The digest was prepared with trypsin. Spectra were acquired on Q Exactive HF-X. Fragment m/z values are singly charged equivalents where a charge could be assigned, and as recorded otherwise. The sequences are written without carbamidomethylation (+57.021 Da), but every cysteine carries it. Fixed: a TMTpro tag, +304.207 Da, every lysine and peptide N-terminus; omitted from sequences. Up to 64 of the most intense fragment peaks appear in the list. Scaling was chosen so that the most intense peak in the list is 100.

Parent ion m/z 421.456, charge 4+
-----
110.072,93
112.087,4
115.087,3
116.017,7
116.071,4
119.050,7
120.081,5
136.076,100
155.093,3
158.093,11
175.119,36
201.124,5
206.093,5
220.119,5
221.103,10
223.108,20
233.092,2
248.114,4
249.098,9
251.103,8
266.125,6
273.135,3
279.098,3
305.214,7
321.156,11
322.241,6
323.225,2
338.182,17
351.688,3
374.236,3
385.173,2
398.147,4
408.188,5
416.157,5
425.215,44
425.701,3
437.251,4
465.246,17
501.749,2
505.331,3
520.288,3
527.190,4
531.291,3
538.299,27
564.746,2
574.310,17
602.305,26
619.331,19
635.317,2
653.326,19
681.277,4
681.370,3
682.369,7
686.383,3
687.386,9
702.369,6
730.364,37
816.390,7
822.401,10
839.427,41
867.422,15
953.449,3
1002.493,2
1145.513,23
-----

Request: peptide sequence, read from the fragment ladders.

Given a precursor m/z of 421.456 and a charge of 4+, the neutral mass equals 1681.795 Da.

y ladder (C-terminus first), start = water + proton (19.018):
y1 175.119: +156.101 = R
y2 338.182: +163.063 = Y
y3 425.215: +87.033 = S
y4 538.299: +113.084 = L/I
y5 653.326: +115.027 = D
y6 816.390: +163.064 = Y
y7 953.449: +137.059 = H
From the final y ion to the full peptide (MH+): 729.35 = a gap of unknown composition

The b series is read from the N-terminus and starts from a proton (1.007):
b1 465.246: +464.239 = C(+57.02) with the terminal +304.21
b2 602.305: +137.059 = H
b3 730.364: +128.059 = Q
b4 867.422: +137.058 = H
b6 1145.513: +278.091 = a gap that fits D + Y, or F + M, or M + M(+15.99) (order open)

The peptide that matches is CHQHYDLSYR, with a calculated mass of 1681.796 Da. The ladders do not distinguish L from I.

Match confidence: confident, 99%
Peak assignments:
immonium H: 110.072
immonium R-17: 112.087
immonium Y: 136.076
y1-17: 158.093
y1: 175.119
LS internal: 201.124
SY-28 internal: 223.108
SY-18 internal: 233.092
SY internal: 251.103
HQ internal: 266.125
YD internal: 279.098
cleaved tag: 305.214
y2-17: 321.156
y2: 338.182
y3-17: 408.188
HYD internal: 416.157
y3: 425.215
b4-17^2: 425.701
a1: 437.251
b1: 465.246
y4-18: 520.288
y4: 538.299
b6-17^2: 564.746
a2: 574.310
b2: 602.305
y5-18: 635.317
y5: 653.326
a3: 702.369
b3: 730.364
y6: 816.390
a4: 839.427
b4: 867.422
y7: 953.449
b6: 1145.513